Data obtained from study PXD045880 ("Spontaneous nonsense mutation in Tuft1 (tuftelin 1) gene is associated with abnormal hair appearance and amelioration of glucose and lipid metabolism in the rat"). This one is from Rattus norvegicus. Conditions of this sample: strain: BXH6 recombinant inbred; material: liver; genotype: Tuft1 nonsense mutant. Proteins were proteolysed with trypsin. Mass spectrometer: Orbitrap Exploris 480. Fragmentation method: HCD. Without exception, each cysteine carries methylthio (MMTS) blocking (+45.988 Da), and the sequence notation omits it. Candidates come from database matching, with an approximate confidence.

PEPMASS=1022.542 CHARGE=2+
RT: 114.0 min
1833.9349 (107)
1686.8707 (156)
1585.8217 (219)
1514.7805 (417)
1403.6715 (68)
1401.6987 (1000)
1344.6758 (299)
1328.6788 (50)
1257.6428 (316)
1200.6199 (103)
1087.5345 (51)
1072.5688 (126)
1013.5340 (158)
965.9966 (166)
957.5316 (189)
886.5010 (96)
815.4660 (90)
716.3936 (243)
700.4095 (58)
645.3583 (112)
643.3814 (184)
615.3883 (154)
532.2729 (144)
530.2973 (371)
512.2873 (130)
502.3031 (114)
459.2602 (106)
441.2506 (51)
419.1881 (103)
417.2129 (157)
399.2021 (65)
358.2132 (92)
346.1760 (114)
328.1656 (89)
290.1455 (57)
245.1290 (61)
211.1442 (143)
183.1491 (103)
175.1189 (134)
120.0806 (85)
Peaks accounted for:
* 1401.6987 = y14
* 1514.7805 = y15
* 530.2973 = b5
* 1257.6428 = y12
* 1344.6758 = y13
* 716.3936 = y6
* 1585.8217 = y16
* 957.5316 = y9
* 643.3814 = b6
* 965.9966 = y19²⁺
* 1013.5340 = precursor-H2O²⁺
* 417.2129 = internal PFTA
* 1686.8707 = y17
* 615.3883 = a6
* 532.2729 = y4
* 211.1442 = b2
* 175.1189 = y1
* 512.2873 = b5-H2O
* 1072.5688 = y10
* 346.1760 = internal PFT
* 502.3031 = a5
* 645.3583 = y5
* 1833.9349 = y18
* 459.2602 = b4
* 183.1491 = a2
* 419.1881 = y3
* 1200.6199 = y11
* 886.5010 = y8
* 358.2132 = b3
* 815.4660 = y7
* 328.1656 = internal PFT-H2O
* 120.0806 = immonium F
* 245.1290 = internal PF
* 700.4095 = b7
* 290.1455 = y2
* 441.2506 = b4-H2O
* 1087.5345 = b11
* 1328.6788 = b14
Proposed peptide: LPFTALGSGQDAAVALLEDR (firm, 99%)
PTMs: none; Chemical formula: C90H146N24O30; Monoisotopic mass: 2043.0637 Da; Intensity explained: 98%; Cleavages seen: 19 of 19; Protein's organism: Rattus norvegicus; Precursor neutral mass: 2043.069 Da; Stretches of unproven order: none